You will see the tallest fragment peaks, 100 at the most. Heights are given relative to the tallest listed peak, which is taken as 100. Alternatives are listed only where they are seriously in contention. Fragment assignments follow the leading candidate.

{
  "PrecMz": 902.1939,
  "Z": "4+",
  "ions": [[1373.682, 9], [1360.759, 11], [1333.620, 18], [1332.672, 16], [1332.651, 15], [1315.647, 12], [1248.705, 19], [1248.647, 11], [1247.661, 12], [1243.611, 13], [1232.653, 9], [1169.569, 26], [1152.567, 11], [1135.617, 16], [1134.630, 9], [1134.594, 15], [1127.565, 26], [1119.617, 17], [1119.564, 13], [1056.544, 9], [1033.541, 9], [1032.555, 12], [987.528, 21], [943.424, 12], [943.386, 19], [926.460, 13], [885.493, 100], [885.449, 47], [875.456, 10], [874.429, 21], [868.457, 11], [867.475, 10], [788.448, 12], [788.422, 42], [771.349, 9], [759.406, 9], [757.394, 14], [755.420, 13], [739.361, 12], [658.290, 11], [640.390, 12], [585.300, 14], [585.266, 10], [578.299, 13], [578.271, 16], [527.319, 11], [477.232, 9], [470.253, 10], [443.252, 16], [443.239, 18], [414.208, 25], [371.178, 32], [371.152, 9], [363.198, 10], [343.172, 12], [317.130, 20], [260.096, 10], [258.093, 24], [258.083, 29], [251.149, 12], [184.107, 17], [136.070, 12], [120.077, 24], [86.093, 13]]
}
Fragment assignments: 371.178 is internal-PC(cam)L, 414.208 is b3+, 443.239 is y8++, 477.232 is y4+, 578.271 is y5+, 640.390 is b5+, 658.290 is b11-NH3++, 755.420 is b6+, 788.422 is y7+, 868.457 is y8-NH3+, 926.460 is b8+, 1032.555 is y9+, 1119.564 is y10+, 1169.569 is b10+, 1232.653 is y11+
Sequence: YLHLLDGNENYPC(cam)LVDADGDVISFPPITNSEK (0.90)
Chemical formula: C160H241N39O54S | Calculated monoisotopic mass: 3604.7032 Da | Error: +12.0 ppm | Bonds covered: 12 of 31 | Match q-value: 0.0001 | Protein match: Leucine-rich repeat-containing protein 47 (LRRC47, Q8N1G4) | Protein positions: 438-469 | Observed mass: 3604.746 Da | Residues whose order the peaks leave open: Y1-H3, G7-N8, E9-N10, Y11-V21, P26-I27, N29-K32

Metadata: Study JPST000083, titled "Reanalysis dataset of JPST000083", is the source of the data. The sample originates from Homo sapiens. Sample details: strain: 414C2 induced pluripotent stem cell line; material: cells. The peptides come from proteins digested with trypsin. Instrument used: TripleTOF 5600.